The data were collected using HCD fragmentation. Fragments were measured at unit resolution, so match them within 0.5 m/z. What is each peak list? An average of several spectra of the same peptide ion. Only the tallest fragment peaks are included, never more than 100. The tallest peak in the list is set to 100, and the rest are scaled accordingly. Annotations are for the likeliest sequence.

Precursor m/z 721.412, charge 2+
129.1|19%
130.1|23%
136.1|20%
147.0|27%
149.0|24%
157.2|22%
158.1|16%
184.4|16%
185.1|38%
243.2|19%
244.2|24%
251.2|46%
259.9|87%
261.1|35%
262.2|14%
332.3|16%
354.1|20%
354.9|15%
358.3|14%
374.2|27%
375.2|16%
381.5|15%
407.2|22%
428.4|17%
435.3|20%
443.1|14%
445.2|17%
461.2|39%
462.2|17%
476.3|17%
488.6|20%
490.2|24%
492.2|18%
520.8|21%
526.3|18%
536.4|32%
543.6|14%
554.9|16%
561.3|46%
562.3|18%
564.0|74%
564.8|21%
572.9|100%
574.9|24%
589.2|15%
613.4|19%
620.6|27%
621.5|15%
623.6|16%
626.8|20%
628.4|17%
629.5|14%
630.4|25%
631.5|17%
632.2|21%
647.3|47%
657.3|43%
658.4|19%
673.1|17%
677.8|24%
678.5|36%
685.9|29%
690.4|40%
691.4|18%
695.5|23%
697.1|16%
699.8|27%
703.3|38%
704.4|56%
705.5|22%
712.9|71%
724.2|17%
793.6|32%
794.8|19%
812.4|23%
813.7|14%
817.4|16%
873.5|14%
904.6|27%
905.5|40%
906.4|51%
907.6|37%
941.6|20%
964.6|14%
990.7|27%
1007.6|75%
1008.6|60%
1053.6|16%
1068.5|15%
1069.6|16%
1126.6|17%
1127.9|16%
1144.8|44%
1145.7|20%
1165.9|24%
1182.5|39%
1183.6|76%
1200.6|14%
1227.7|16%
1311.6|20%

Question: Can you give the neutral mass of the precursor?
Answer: Using (m/z − 1.00728) × 2, the mass is 1440.809 Da.

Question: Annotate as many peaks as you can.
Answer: 147.0 y1 +K, 259.9 y2 +L, 374.2 y3 +N, 630.4 y5 +QQ, 793.6 y6 +Y, 906.4 y7 +L, 1007.6 y8 +T, 1144.8 y9 +H, 572.9 y9(2+), 685.9 y11(2+) +LL, 185.1 b2 +AL, 435.3 b4 +LH, 536.4 b5 +T, 812.4 b7 +LY, 1068.5 b9 +QQ, 1182.5 b10 +N, 129.1 y1-18, 130.1 y1-17, 243.2 y2-17, 613.4 y5-17, 1126.6 y9-18, 157.2 a2, 136.1 imm Y, 907.6 y7 isotope, 1008.6 y8 isotope, 1145.7 y9 isotope

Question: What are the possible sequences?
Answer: ALLHTLYQQNLK
ID confidence: 99%

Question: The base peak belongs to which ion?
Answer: m/z 572.9 is y9(2+): the last 9 residues (HTLYQQNLK), charge 2+.